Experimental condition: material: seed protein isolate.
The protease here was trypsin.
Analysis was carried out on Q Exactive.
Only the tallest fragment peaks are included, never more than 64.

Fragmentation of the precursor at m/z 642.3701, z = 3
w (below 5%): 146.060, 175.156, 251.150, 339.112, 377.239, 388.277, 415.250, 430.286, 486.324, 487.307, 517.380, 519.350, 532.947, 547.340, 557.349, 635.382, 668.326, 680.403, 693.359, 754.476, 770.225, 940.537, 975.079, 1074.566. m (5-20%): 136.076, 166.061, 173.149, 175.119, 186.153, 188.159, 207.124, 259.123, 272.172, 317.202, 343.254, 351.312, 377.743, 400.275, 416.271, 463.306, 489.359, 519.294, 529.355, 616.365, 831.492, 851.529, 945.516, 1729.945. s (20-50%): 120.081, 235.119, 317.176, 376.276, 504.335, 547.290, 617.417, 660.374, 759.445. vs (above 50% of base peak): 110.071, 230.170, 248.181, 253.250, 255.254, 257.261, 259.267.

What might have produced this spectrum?
#1 (+229.16)-WMIVWEPHLQK(+229.16) (firm, 99%)

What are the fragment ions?
  110.071 immonium H
  230.170 tag ion
  376.276 y1
  377.743 y4 2+
  486.324 y2-H2O
  487.307 y2-NH3
  504.335 y2
  519.294 a2
  547.290 b2
  617.417 y3
  660.374 b3
  754.476 y4
  759.445 b4
  851.529 y5
  945.516 b5
  1074.566 b6

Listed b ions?
b2, b3, b4, b5 and b6.